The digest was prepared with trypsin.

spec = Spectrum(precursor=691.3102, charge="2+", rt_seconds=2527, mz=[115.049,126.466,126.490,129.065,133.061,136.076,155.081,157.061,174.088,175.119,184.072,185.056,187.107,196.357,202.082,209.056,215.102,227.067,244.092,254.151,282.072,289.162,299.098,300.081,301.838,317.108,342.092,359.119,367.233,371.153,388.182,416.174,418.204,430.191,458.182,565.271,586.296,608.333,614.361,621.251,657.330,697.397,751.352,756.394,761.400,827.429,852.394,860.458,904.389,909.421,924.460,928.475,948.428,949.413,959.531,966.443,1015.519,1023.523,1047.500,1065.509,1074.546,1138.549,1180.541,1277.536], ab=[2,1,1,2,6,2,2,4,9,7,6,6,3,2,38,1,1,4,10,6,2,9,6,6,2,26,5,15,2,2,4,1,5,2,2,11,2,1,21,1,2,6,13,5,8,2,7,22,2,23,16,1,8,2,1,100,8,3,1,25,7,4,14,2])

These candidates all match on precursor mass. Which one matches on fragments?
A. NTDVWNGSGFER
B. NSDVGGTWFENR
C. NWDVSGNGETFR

Choose B, NSDVGGTWFENR. The b and y ion matches total 2 for A, 13 for B and 1 for C.

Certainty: near certain
Assignments: 175.12 y1; 289.16 y2; 418.20 y3; 565.27 y4; 751.35 y5; 852.39 y6; 909.42 y7; 966.44 y8; 1065.51 y9; 1180.54 y10; 202.08 b2; 317.11 b3; 416.17 b4; 948.43 y8-H2O; 949.41 y8-NH3; 1047.50 y9-H2O; 184.07 b2-H2O; 185.06 b2-NH3; 299.10 b3-H2O; 300.08 b3-NH3; 174.09 a2; 388.18 a4; 115.05 int GG; 187.11 int DV-CO; 215.10 int DV; 244.09 int EN